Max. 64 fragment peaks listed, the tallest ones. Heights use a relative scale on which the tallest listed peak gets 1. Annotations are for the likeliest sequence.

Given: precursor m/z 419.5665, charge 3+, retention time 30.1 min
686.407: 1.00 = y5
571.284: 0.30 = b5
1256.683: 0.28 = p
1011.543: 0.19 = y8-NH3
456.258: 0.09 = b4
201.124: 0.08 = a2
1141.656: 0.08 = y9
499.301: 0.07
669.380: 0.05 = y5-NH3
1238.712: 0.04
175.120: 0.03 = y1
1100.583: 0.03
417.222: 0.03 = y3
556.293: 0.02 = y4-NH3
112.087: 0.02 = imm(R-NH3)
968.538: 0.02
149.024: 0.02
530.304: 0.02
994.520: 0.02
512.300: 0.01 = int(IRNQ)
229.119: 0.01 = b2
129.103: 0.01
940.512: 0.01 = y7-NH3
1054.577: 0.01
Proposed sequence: DIARDIRNQR, 0.99
Formula: C50H89N21O17
Matched intensity: 90%
From protein: Ras GTPase-activating-like protein IQGAP1 (IQGAP1, P46940)
Location: 1484-1493
Order not fixed by the main ion series: A3-R4, I6-R7, N8-Q9

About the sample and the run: Taxonomy: Homo sapiens. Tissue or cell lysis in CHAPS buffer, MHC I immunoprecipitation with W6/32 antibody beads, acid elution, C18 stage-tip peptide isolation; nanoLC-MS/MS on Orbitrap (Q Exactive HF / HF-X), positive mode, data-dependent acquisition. Conditions of this sample: extract: MHC class I immunoprecipitated peptides. The peptides were measured without protease digestion.